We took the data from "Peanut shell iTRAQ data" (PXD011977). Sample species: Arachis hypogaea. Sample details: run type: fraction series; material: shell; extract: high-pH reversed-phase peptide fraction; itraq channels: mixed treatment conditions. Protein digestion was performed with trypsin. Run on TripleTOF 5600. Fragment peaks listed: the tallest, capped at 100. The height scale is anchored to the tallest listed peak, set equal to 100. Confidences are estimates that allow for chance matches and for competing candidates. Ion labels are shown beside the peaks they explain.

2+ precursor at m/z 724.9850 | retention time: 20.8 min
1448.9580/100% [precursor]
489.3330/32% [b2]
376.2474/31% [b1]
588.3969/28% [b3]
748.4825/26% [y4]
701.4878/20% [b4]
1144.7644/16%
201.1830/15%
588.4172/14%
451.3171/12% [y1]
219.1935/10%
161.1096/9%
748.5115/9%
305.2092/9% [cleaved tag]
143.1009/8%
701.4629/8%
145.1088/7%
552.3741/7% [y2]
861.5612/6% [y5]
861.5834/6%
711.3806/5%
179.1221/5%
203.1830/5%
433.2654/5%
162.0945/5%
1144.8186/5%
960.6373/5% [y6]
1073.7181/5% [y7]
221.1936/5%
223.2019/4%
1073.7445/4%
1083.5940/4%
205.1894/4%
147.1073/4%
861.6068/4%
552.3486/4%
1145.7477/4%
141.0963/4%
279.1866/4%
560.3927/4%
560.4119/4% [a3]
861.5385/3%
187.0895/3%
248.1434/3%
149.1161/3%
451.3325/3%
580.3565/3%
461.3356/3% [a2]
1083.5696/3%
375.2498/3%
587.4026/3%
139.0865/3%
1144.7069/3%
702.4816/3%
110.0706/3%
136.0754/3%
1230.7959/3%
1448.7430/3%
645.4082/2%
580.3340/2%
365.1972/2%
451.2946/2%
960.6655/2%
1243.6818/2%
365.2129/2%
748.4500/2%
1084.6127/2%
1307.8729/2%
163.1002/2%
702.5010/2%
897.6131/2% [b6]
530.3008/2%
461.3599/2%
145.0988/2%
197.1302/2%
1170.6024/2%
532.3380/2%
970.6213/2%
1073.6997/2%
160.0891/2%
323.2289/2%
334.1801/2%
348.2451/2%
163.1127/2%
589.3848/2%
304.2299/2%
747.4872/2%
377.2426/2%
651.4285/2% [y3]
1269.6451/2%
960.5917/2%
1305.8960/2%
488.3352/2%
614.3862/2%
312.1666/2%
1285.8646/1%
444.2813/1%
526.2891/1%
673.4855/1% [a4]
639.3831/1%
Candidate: [iTRAQ8plex]-ALVLPVTK[iTRAQ8plex] [almost certain, 99%]
Formula: C54[13C]14H121N15[15N]2O16 | Matched intensity: 49% | Neutral mass: 1447.955 Da | Stretches of unproven order: none